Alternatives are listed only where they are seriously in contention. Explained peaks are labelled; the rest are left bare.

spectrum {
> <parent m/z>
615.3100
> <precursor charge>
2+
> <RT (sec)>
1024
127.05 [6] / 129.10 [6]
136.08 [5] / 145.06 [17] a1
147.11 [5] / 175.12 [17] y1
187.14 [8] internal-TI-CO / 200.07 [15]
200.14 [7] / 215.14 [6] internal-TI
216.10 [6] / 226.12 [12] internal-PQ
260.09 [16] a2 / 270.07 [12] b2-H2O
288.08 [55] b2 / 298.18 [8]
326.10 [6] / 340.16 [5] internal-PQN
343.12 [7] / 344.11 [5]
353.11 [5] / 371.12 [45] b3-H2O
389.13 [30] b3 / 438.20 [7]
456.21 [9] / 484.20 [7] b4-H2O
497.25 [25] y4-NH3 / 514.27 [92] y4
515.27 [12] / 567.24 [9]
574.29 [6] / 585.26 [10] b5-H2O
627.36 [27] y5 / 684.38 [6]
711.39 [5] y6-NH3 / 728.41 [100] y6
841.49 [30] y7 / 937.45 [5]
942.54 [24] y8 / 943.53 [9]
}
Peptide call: (cam)-DDTITLPQNR
Certainty: very low
Runners-up: DD(cam)TITLPQNR [very low]; D(cam)DTITLPQNR [very low]
Same sequence; the site is what is uncertain.

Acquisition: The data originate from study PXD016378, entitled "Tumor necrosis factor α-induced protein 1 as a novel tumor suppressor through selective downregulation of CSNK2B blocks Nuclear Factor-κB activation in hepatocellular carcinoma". This one is from Homo sapiens. The study examines TNFAIP1 as a tumor suppressor in hepatocellular carcinoma acting through CSNK2B and NF-κB. Interaction partners of Myc-tagged TNFAIP1 were pulled down from MHCC97H cells by anti-Myc co-immunoprecipitation and identified by LC-MS/MS. Anti-Myc co-immunoprecipitation from MHCC97H cells expressing Myc-TNFAIP1; SDS-PAGE, gel slices reduced (DTT), alkylated (IAM), trypsin digested, C18 desalted; EASY-nLC 1200 with Q Exactive HF-X. Peptides were generated by digestion with trypsin. Precursors were fragmented using HCD; instrument: Q Exactive HF-X.